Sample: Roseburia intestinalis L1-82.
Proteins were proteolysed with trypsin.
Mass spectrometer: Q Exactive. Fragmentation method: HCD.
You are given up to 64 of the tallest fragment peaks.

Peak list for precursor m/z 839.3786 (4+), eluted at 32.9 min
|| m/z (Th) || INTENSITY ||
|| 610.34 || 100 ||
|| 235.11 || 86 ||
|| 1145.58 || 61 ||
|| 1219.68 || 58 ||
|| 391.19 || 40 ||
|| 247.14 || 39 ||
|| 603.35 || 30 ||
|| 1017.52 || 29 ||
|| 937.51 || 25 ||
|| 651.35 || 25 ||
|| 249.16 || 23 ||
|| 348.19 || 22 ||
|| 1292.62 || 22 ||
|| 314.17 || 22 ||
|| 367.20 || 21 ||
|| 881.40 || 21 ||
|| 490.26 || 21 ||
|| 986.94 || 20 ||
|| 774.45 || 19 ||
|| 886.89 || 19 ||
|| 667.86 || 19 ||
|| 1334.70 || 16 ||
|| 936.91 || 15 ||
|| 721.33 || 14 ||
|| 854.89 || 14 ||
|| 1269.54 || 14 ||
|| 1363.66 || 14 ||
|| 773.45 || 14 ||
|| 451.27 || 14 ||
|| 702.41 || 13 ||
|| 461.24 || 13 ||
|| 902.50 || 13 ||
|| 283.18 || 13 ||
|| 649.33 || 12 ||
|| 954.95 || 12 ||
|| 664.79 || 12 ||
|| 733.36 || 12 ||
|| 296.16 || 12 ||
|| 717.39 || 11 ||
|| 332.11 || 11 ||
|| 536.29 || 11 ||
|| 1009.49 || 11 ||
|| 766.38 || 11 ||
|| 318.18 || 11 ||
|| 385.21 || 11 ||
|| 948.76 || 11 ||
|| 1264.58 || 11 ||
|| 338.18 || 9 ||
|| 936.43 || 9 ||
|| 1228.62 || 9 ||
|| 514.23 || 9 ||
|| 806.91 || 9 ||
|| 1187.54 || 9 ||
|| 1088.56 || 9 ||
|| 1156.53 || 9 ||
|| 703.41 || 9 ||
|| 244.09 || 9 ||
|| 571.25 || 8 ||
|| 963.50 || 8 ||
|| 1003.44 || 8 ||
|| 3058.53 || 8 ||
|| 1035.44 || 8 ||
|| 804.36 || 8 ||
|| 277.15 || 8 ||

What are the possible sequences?
AYIYNDDKGDNITVTDDLGDM(ox)KDDAELYR
Reliability: 99%
Other possibilities: nothing close

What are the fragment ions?
y2 (338.18), y3 (451.27), y5 (651.35), y6 (766.38), y7 (881.40), y8 (1009.49), y9 (1156.53), y11++ (664.79), y12++ (721.33), y15++ (886.89), y16++ (936.43), y17++ (986.94), y25+++ (948.76), b2 (235.11), b3 (348.19), b11 (1269.54), y11-CH4SO (1264.58), y15-CH4SO++ (854.89), y17-CH4SO++ (954.95), internal AEL-H2O (296.16), internal AEL (314.17), internal TDD (332.11)

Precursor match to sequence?
With a calculated m/z of 839.3793, the error comes to -0.9 ppm.